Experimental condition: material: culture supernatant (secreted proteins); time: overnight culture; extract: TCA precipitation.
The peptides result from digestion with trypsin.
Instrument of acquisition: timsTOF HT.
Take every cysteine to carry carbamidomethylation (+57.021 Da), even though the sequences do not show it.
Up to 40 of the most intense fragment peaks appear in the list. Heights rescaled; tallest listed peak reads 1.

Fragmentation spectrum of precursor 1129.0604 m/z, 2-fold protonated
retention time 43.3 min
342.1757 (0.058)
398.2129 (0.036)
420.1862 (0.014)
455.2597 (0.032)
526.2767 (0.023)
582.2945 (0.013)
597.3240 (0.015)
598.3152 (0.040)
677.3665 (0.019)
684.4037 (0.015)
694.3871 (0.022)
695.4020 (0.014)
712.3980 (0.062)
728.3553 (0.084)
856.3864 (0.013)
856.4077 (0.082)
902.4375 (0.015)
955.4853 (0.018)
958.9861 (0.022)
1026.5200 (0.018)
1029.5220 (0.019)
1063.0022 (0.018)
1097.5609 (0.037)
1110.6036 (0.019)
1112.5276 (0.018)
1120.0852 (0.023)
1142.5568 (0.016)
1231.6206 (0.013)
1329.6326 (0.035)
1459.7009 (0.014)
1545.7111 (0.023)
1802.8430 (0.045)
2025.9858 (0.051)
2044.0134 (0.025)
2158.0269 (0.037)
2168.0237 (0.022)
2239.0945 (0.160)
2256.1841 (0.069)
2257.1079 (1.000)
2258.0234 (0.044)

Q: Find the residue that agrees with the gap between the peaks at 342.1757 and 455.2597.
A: A difference of 113.0840 is observed; it matches leucine or isoleucine (L/I), residue mass 113.0841.

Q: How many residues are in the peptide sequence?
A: It has 21 residues.

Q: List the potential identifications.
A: {"VNQIGSLSETMAAVQMAQHNK": "almost certain, 99%"}

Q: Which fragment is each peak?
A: b3 = 342.1757; y3 = 398.2129; b4 = 455.2597; y4 = 526.2767; b6-17 = 582.2945; a7 = 684.4037; b7-18 = 694.3871; b7 = 712.3980; y6 = 728.3553; y7 = 856.4077; y8 = 955.4853; y9 = 1026.5200; b10 = 1029.5220; y10 = 1097.5609; b11-18 = 1142.5568; b12 = 1231.6206; y12 = 1329.6326; y14 = 1545.7111; y17 = 1802.8430; y19-18 = 2025.9858; y19 = 2044.0134; y20 = 2158.0269; parent = 2257.1079

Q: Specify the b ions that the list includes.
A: b3, b4, b7, b10 and b12.

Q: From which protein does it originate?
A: Enolase (eno, A0A3M7TCH9), residues 341 to 361.